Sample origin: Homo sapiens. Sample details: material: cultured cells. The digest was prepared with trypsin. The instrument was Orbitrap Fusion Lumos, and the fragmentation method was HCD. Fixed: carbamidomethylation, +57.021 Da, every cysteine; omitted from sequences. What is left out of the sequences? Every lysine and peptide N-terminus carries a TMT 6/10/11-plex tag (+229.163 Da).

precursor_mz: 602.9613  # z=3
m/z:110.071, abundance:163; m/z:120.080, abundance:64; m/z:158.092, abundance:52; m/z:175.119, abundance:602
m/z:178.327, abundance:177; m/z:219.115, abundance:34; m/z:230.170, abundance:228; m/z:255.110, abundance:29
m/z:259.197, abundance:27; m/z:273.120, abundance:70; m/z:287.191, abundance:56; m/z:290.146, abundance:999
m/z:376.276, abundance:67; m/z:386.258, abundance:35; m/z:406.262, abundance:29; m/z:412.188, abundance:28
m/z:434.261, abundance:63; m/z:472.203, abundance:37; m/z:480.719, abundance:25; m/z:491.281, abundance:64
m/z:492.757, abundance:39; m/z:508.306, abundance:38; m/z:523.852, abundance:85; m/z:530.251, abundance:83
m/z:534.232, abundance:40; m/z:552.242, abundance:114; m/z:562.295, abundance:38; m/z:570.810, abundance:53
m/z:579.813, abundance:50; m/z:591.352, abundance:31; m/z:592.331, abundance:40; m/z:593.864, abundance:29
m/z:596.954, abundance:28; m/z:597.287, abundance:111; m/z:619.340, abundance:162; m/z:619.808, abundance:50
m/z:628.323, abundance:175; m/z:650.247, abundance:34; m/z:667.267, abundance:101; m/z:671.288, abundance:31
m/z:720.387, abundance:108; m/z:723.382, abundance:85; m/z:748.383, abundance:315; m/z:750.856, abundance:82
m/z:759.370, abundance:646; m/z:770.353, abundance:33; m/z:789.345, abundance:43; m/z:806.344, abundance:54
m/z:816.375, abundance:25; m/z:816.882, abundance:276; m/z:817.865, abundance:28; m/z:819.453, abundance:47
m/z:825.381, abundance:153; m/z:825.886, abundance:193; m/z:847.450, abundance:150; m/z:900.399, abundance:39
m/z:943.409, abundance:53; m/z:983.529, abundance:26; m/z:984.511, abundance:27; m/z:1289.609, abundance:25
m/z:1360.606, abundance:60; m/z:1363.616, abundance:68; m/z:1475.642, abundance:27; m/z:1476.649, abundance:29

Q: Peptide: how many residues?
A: Residues: 13.

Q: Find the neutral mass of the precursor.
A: The neutral mass is 1805.862 Da, from (m/z − 1.00728) × 3.

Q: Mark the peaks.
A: 175.119 is y1 | 290.146 is y2 | 552.242 is y4 | 667.267 is y5 | 412.188 is y6^2+ | 480.719 is y7^2+ | 530.251 is y8^2+ | 287.191 is b1 | 434.261 is b2 | 491.281 is b3 | 619.340 is b4 | 748.383 is b5 | 847.450 is b6 | 984.511 is b7 | 492.757 is b7^2+ | 570.810 is b8^2+ | 628.323 is b9^2+ | 759.370 is b11^2+ | 816.882 is b12^2+ | 158.092 is y1-17 | 273.120 is y2-17 | 534.232 is y4-18 | 650.247 is y5-17 | 806.344 is y6-17 | 943.409 is y7-17 | 472.203 is y7-17^2+ | 562.295 is b8-17^2+ | 619.808 is b9-17^2+ | 750.856 is b11-17^2+ | 259.197 is a1 | 406.262 is a2 | 720.387 is a5 | 819.453 is a6 | 596.954 is prec-18^3+ | 597.287 is prec-17^3+ | 110.071 is immonium H | 120.080 is immonium F | 230.170 is cleaved tag

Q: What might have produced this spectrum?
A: GFGQEVHRDFDDR (0.99)

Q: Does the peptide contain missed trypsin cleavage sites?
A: 1, namely after R8.

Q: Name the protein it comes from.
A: SR-related and CTD-associated factor 8 (SCAF8, Q9UPN6), residues 1140 to 1152.

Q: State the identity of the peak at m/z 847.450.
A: For m/z 847.450, the assignment is b6: the first 6 residues (GFGQEV), charge 1+.

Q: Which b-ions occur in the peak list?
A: b1, b2, b3, b4, b5, b6, b7, b8, b9, b11 and b12.